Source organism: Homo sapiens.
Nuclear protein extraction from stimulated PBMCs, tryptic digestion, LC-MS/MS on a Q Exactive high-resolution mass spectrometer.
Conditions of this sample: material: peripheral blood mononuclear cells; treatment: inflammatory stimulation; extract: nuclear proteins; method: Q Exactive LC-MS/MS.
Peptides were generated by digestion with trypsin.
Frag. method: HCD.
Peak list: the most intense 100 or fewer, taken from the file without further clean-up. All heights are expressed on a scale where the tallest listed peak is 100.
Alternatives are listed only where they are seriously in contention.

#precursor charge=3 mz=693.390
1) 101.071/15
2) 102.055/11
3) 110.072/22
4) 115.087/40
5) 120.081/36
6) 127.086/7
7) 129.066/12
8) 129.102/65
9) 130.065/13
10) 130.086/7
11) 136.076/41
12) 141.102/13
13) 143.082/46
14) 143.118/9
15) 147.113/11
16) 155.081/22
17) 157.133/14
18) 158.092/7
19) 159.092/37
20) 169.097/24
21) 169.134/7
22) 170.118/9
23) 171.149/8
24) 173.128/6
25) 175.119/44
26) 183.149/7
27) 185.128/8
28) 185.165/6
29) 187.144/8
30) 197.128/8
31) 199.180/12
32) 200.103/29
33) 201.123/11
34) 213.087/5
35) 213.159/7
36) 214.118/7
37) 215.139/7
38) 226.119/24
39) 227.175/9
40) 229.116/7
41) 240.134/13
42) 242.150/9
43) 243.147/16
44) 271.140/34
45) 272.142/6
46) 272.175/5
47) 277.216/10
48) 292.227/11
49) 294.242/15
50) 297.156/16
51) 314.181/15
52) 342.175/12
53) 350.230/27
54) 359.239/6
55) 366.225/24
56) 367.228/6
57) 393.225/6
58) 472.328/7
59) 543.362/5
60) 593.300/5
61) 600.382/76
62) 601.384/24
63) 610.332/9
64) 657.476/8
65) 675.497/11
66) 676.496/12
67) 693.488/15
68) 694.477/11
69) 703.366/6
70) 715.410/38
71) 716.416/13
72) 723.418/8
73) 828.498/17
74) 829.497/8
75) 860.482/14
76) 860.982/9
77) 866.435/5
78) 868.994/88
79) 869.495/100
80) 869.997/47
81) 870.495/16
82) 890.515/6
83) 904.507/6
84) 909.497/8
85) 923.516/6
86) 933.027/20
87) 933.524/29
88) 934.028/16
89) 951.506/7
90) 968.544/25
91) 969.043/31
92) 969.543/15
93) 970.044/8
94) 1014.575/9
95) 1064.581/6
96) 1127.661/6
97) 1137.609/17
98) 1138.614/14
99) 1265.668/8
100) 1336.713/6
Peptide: AAAGAPGVRAELWLDGALLAR (99%)
Modifications: none
Theoretical neutral mass: 2077.1433 Da
Explained intensity: 59%
Order not shown by the fragments: P6-E11, L19-A20
Interpreted peaks: E immonium at 102.055, a2 at 115.087, b2 at 143.082, y1-NH3 at 158.092, W immonium at 159.092, y1 at 175.119, AAG internal at 200.103, b3 at 214.118, GAP internal at 226.119, GAL internal at 242.150, a4 at 243.147, b4 at 271.140, b4+i at 272.142, AGAP internal at 297.156, a5 at 314.181, b5 at 342.175, y3 at 359.239, y4 at 472.328, y5 at 543.362, y6 at 600.382, y6+i at 601.384, PGVRAE internal at 610.332, y7 at 715.410, y7+i at 716.416, y8 at 828.498, y8+i at 829.497, y16-NH3^2 at 860.482, y16-NH3^2+i at 860.982, y16^2 at 868.994, y16^2+i at 869.495, y16^2+2i at 869.997, y16^2+3i at 870.495, y17^2 at 904.507, y18^2 at 933.027, y18^2+i at 933.524, y18^2+2i at 934.028, b11 at 951.506, y19^2 at 968.544, y19^2+i at 969.043, y19^2+2i at 969.543, y19^2+3i at 970.044, y9 at 1014.575, b12 at 1064.581, y10 at 1127.661